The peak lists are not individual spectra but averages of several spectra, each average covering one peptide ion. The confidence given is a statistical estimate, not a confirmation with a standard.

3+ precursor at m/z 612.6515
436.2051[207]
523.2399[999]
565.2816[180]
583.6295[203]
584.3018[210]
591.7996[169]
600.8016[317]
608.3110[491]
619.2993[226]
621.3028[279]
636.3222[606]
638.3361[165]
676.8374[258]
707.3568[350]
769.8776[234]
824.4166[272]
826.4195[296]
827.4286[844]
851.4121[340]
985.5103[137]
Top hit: SPIWHPPGIGSALSSSSR
Confidence in the match: 99%
Competing matches: nothing close
PTMs: none | Formula: C81H126N24O25 | Matched intensity: 78% | Cleavages seen: 10 of 17
Ions assigned: y(4) (436.2051), y(5) (523.2399), b(11)^2 (565.2816), y(17)^3 (583.6295), b(12)-18^2 (591.7996), b(12)^2 (600.8016), y(13)^2 (608.3110), y(6)-17 (619.2993), b(5) (621.3028), y(6) (636.3222), y(14)^2 (676.8374), y(7) (707.3568), y(15)^2 (769.8776), y(16)^2 (826.4195), y(9) (851.4121), b(9) (985.5103)

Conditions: This one is from Zea mays. Fragmentation mode: CID.